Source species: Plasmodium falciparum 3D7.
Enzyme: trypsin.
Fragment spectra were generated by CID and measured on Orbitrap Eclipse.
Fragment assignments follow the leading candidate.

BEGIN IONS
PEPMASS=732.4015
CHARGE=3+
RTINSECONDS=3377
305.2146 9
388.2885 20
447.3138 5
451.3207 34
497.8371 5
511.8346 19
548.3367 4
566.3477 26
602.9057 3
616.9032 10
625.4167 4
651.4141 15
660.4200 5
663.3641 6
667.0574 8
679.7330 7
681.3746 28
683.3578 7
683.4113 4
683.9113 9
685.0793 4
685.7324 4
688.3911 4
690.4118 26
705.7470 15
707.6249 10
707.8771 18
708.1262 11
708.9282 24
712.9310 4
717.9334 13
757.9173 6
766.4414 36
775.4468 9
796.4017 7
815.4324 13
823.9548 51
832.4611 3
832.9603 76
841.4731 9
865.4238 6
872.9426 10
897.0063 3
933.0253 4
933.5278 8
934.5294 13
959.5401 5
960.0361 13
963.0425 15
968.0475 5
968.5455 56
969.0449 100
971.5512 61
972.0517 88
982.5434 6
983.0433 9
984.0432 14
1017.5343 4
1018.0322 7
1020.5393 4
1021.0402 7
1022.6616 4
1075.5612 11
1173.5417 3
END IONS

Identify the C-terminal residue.
Lysine, i.e. K.

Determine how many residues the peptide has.
Its length is 10 residues.

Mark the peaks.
{"y(1) +K[+304.2071]": 451.3207, "y(2) +D": 566.3477, "y(3) +D": 681.3746, "y(4) +D": 796.4017, "y(7) +PLS[+79.9663]": 1173.5417, "b(2)++ +[+304.2071]-K[+304.2071]R": 447.3138, "b(3) +E": 1022.6616, "b(3)++": 511.8346, "b(5)++ +PL": 616.9032, "b(7)++ +S[+79.9663]D": 757.9173, "b(8)++ +D": 815.4324, "b(9)++ +D": 872.9426, "y(2)-H2O": 548.3367, "y(3)-H2O": 663.3641, "y(5)-H3PO4": 865.4238, "y(7)-H3PO4": 1075.5612, "b(6)-H3PO4++": 651.4141, "b(7)-H3PO4++": 708.9282, "b(8)-H3PO4++": 766.4414, "b(9)-H3PO4++": 823.9548, "tag ion": 305.2146}

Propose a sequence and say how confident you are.
[+304.2071]-K[+304.2071]REPLS[+79.9663]DDDK[+304.2071]
Confidence: secure, 99%
Close rivals: -

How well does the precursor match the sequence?
Error in ppm: +0.5 (calculated m/z 732.4012).